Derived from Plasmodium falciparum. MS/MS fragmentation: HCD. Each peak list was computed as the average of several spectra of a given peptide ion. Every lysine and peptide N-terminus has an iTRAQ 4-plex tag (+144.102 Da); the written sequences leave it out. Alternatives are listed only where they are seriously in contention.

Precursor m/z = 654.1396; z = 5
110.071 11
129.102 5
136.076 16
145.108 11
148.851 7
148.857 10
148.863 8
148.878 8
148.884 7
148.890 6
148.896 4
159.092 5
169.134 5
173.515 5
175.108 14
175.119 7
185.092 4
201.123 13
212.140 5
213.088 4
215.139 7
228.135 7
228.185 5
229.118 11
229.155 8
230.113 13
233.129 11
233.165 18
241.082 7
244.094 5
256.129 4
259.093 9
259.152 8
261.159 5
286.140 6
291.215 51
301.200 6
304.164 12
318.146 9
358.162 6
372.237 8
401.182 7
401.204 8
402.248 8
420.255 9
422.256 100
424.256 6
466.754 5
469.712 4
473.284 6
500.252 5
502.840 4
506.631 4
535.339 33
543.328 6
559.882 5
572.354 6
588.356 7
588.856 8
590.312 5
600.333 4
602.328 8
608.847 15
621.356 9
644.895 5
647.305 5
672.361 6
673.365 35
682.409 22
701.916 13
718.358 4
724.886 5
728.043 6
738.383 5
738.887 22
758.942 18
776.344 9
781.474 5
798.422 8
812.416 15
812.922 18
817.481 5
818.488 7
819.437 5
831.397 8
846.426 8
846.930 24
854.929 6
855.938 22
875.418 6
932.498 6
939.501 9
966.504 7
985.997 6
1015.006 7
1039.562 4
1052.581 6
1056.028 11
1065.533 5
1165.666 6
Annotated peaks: y1 +K at 291.215; y2 +M at 422.256; y3 +I at 535.339; y4 +F at 682.409; y5 +V at 781.474; y7 +EE at 1039.562; b1 +N at 259.152; b2 +I at 372.237; b3 +T at 473.284; b4 +E at 602.328; b6 +DN at 831.397; b8++ +IK at 608.847; b9++ +E at 673.365; b10++ +M at 738.887; b11++ +F at 812.416; b12++ +S at 855.938; b14++ +PY at 985.997; b8-NH3++ at 600.333; b12-H2O++ at 846.930; b16-H2O++ at 1056.028; internal-SP at 185.092; internal-TV at 201.123; internal-IT at 215.139; internal-NI at 228.135; internal-VE at 229.118; internal-FI-CO at 233.165; internal-EE-H2O at 241.082; internal-EE at 259.093; internal-FI at 261.159; internal-PYG at 318.146; internal-VEE at 358.162; internal-KE at 402.248; internal-PYGTVE at 647.305; Y immonium at 136.076; cleaved tag at 145.108; b11++ iso1 at 812.922
Likeliest peptide: NITEDNIKEMFSPYGTVEEVFIMK (99%)
Molecular formula: C139[13C]9H232N31[15N]3O44S2